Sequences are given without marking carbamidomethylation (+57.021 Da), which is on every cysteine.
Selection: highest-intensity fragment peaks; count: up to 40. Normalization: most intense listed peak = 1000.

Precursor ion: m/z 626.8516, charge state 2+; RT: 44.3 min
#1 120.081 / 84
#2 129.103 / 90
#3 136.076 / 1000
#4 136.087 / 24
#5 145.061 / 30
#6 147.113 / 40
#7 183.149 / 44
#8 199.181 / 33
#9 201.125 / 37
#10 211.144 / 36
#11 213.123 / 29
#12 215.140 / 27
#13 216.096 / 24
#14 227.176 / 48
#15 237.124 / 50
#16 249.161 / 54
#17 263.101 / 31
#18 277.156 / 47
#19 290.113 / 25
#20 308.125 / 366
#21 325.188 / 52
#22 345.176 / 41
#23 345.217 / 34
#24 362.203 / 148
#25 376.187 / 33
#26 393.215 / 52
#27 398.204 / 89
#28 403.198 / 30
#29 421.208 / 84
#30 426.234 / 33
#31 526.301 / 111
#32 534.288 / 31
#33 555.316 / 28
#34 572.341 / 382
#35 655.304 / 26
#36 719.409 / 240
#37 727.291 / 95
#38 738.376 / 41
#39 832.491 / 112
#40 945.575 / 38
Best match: SGYLLFPINTK (confident, 99%)
PTMs: none
Precursor error: +1.9 ppm
Matched intensity: 84%
Bond coverage: 7 of 10
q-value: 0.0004
Source protein: Cerebellin-2 (LOC123727253, A0ABM3CYA5)
Position in protein: 219-229
Specificity: one end was not made by the enzyme
Order taken from the database: S1-G2, P7-I8, N9-T10
Fragment matches: {"imm. F": 120.081, "y1-H2O": 129.103, "imm. Y": 136.076, "b2": 145.061, "y1": 147.113, "internal-PI-CO": 183.149, "internal-LL-CO": 199.181, "internal-PI": 211.144, "internal-NT": 216.096, "internal-LL": 227.176, "internal-YL-CO": 249.161, "internal-YL": 277.156, "b3-H2O": 290.113, "b3": 308.125, "internal-PIN": 325.188, "y3-NH3": 345.176, "y3": 362.203, "a4": 393.215, "b4-H2O": 403.198, "b4": 421.208, "internal-PINT": 426.234, "b5": 534.288, "y5-NH3": 555.316, "y5": 572.341, "y6": 719.409, "y7": 832.491, "y8": 945.575}

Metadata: The sample was taken from Salmo salar. Serum diluted in Tris/SDS buffer, reduced with DTT, FASP clean-up, iodoacetamide alkylation, trypsin digestion, C18 StageTip desalting; 60 min C18 nanoLC gradient, Q Exactive data-dependent top-12 HCD, label-free. Sample details: material: blood serum. The proteins underwent trypsin digestion. The instrument was Q Exactive, and the fragmentation method was HCD.